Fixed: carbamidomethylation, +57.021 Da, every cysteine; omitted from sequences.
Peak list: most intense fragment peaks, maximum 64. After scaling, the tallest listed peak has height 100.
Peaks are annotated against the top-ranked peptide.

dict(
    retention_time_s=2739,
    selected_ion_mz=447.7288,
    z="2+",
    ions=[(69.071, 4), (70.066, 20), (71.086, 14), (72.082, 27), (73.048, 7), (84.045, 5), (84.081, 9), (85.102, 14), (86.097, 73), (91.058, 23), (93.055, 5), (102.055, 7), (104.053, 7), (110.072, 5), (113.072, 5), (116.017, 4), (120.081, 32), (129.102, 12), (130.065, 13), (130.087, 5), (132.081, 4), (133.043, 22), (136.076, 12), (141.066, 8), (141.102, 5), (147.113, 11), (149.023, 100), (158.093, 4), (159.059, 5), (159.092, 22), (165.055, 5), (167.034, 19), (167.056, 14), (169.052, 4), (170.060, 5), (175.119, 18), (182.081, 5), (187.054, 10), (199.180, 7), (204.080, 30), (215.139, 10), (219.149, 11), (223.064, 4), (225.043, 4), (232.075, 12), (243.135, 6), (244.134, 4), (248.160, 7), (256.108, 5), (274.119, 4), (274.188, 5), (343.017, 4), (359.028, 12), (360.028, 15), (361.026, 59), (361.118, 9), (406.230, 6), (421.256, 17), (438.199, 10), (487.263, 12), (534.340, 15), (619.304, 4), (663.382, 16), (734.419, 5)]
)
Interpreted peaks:
mz,ion
72.082,immonium V
84.045,immonium E-H2O
86.097,immonium L/I
102.055,immonium E
120.081,immonium F
133.043,a1
158.093,y1-NH3
175.119,y1
204.080,a2
232.075,b2
274.188,y2
361.118,b3
421.256,y3
534.340,y4
663.382,y5
734.419,y6
Peptide candidates:
1. CAEIFVR	very high
Theoretical neutral mass: 893.4429 Da; Precursor error: +0.1 ppm; Share of listed intensity explained: 35%; Backbone bonds with an ion: 6 of 6; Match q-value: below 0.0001; Protein match: Elongation factor 1-beta (farsb, A0A8C4H412); Position in protein: 548-554; Measured neutral mass: 893.443 Da

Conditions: This one is from Dicentrarchus labrax. Experimental condition: material: liver; time: 85 days of feeding. The protease here was trypsin. What were the spectra measured on? Q Exactive.